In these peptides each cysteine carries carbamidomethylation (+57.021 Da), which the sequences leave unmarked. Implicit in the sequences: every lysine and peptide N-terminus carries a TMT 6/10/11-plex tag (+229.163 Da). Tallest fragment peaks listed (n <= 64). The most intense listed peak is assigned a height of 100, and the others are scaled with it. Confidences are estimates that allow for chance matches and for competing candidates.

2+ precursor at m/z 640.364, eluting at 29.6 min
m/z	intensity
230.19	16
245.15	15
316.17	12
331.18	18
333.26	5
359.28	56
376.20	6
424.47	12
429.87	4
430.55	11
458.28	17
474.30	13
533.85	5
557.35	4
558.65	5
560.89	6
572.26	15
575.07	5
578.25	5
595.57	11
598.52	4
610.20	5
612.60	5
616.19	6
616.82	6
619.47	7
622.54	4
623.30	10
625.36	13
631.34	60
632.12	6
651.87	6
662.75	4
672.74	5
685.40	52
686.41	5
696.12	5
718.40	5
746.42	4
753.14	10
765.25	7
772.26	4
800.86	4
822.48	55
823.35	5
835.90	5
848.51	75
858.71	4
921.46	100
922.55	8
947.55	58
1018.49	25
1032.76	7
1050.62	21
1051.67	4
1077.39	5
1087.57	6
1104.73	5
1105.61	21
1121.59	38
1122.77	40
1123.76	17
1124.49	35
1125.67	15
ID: EVGGLYVASR
Est. probability: 99%
Mods: only the fixed ones; Chemical formula: C54[13C]4H95N14[15N]O17; Matched intensity: 60%; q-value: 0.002; Measured neutral mass: 1278.713 Da; Order taken from the database: none
Identified fragments:
| m/z | ion |
|---|---|
| 921.46 | y9+ |
| 848.51 | b6+ |
| 631.34 | precursor-H2O++ |
| 947.55 | b7+ |
| 359.28 | b1+ |
| 822.48 | y8+ |
| 685.40 | b5+ |
| 1018.49 | b8+ |
| 1105.61 | b9+ |
| 331.18 | a1+ |
| 458.28 | b2+ |
| 572.26 | b4+ |
| 245.15 | y2-NH3+ |
| 316.17 | y3-NH3+ |
| 922.55 | y9+ M+1 |
| 1087.57 | b9-H2O+ |
| 333.26 | y3+ |
| 686.41 | b5+ M+1 |
| 823.35 | y8+ M+1 |
| 578.25 | y5-NH3+ |

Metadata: Organisms in this study: Homo sapiens and Mus musculus. Proteolysis: trypsin. For these spectra the fragmentation method was CID. Fragment tolerance: 0.5 m/z.